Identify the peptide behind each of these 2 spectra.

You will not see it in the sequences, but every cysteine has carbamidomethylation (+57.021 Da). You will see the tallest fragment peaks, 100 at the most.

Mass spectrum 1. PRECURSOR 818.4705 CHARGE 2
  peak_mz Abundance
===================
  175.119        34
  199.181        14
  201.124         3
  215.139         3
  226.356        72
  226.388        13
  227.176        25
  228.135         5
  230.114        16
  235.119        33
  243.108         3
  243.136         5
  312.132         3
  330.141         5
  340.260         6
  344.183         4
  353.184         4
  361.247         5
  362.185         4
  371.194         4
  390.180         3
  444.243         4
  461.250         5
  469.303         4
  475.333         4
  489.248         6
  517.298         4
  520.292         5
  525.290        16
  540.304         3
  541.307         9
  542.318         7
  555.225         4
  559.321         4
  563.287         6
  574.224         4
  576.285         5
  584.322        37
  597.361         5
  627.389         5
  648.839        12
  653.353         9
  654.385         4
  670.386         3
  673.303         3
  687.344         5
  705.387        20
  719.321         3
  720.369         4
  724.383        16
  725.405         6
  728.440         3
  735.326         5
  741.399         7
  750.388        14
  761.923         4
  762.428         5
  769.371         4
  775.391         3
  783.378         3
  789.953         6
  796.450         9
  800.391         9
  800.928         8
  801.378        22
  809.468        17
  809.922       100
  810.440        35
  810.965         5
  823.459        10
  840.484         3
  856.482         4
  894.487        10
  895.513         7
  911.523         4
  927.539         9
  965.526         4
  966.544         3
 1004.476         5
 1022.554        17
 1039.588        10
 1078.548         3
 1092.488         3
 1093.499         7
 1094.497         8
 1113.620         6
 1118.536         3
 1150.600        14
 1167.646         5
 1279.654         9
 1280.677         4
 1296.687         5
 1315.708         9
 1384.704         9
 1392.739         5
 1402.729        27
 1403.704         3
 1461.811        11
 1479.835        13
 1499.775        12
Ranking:
* LLLEQGAAVAQPNRR (confidence 0.99)
PTMs: none
Monoisotopic mass: 1634.9216 Da
Explained intensity: 39%
Fragment ions: y1 at 175.119, a2 at 199.181, b2 at 227.176, b3 at 340.260, int LEQ-H2O at 353.184, int LEQ at 371.194, b4 at 469.303, y10++ at 520.292, y4-NH3 at 525.290, y4 at 542.318, y11++ at 584.322, b5 at 597.361, y12++ at 648.839, y5-NH3 at 653.353, b6 at 654.385, y5 at 670.386, y13++ at 705.387, y6-NH3 at 724.383, b7 at 725.405, y6 at 741.399, y14++ at 761.923, y14++ isotope at 762.428, b8 at 796.450, parent-H2O++ at 809.468, y7-NH3 at 823.459, y7 at 840.484, y8-NH3 at 894.487, b9 at 895.513, y8 at 911.523, y9-NH3 at 965.526, b10 at 966.544, y10-NH3 at 1022.554, y10 at 1039.588, y11-NH3 at 1150.600, y11 at 1167.646, y12-NH3 at 1279.654, y12 at 1296.687, y13-NH3 at 1392.739, b14 at 1461.811

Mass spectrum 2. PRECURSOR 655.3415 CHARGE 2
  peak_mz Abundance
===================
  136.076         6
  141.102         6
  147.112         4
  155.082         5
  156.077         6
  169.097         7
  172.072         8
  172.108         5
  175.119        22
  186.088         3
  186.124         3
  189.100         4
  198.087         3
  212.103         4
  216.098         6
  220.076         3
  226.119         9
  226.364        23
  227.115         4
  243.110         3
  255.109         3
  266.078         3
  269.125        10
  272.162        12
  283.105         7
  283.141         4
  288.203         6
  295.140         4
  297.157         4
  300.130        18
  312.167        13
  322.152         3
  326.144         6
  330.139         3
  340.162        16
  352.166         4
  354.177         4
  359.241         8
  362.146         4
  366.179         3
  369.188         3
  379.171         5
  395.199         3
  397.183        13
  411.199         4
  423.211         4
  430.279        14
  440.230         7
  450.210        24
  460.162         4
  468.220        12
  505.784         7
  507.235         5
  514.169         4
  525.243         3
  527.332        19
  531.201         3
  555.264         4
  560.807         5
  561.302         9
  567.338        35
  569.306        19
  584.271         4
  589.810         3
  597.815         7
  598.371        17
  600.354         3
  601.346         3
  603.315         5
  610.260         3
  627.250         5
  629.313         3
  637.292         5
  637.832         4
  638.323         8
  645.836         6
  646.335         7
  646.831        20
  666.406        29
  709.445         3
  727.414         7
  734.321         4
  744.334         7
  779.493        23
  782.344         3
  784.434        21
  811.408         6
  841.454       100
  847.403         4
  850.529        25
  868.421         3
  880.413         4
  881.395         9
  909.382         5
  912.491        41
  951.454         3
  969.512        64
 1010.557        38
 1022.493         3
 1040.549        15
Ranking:
* GGGPAGAGGEAPAALR as its M+1 isotope (confidence 0.90)
PTMs: none
Monoisotopic mass: 1307.6582 Da
Explained intensity: 55%
Fragment ions: int PA-CO at 141.102, int GP at 155.082, int PA at 169.097, b3 at 172.072, y1 at 175.119, int GAG at 186.088, int GGP at 212.103, int GPA at 226.119, int GAGG at 243.110, b4 at 269.125, int GGPA at 283.141, y2 at 288.203, int PAGA at 297.157, a5 at 312.167, b5-H2O at 322.152, b5 at 340.162, int PAGAG at 354.177, y3 at 359.241, a6 at 369.188, b6-H2O at 379.171, b6 at 397.183, int PAGAGG at 411.199, y4 at 430.279, b7-H2O at 450.210, b7 at 468.220, b8-H2O at 507.235, b8 at 525.243, y5 at 527.332, y13++ at 569.306, y14++ at 597.815, y6 at 598.371, parent-H2O++ at 645.836, parent-H2O++ isotope at 646.335, y7 at 727.414, b11 at 782.344, y8 at 784.434, y9 at 841.454, y10 at 912.491, y11 at 969.512, y12 at 1040.549

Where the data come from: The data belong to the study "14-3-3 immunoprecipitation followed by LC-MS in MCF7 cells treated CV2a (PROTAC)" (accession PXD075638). The sample was prepared from Homo sapiens. The sample: strain: MCF7; material: cells; extract: pan-14-3-3 immunoprecipitation. The proteins had been digested by trypsin. Instrument and fragmentation method: Orbitrap Exploris 480, HCD.